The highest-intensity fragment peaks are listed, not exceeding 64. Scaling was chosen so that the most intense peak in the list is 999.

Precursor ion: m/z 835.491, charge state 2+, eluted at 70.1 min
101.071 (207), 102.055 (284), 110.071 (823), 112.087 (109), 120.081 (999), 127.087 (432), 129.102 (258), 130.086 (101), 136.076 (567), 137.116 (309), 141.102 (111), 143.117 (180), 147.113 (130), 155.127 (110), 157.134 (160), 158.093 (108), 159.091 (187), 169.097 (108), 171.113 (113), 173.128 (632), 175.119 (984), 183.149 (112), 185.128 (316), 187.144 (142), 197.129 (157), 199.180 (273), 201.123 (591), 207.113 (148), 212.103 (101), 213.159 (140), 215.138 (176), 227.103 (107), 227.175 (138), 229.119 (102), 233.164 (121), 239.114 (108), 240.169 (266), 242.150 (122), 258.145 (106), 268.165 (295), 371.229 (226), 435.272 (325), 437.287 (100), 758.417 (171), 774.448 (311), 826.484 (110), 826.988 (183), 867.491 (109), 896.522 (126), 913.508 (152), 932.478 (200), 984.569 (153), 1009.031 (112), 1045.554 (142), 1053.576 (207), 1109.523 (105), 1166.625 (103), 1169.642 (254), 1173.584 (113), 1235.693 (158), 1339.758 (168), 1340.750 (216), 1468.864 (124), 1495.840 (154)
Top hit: SILGLGQARPLEFLR - strong
Modifications: none; Matched intensity: 45%; Backbone bonds with an ion: 5 of 14; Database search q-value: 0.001; Precursor neutral mass: 1668.967 Da; Order not fixed by the main ion series: S1-I2, L3-G4, L5-R9, P10-E12, F13-L14
Matched peaks:
  101.071 imm. Q
  102.055 imm. E
  112.087 imm. R-NH3
  120.081 imm. F
  158.093 y1-NH3+
  173.128 a2+
  175.119 y1+
  201.123 b2+
  371.229 b4+
  435.272 y3+
  774.448 y6+
  826.484 precursor-H2O++
  826.988 precursor-NH3++
  896.522 b9+
  913.508 y7-NH3+
  984.569 y8-NH3+
  1169.642 y10-NH3+
  1235.693 b12+
  1339.758 y12-NH3+
  1340.750 y12-NH3+ 13C
  1495.840 b14+

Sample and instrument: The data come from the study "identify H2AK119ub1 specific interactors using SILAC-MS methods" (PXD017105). In terms of species, the sample is from Homo sapiens. The sample: strain: HEK293T; material: nuclear extract pull-down; extract: mononucleosome pull-down, in-gel digest; bait: H2AK119ub1 mononucleosome and unmodified H2A mononucleosome mixed. Enzymatic digestion was performed using trypsin. Spectra were acquired by HCD fragmentation; the instrument was Q Exactive.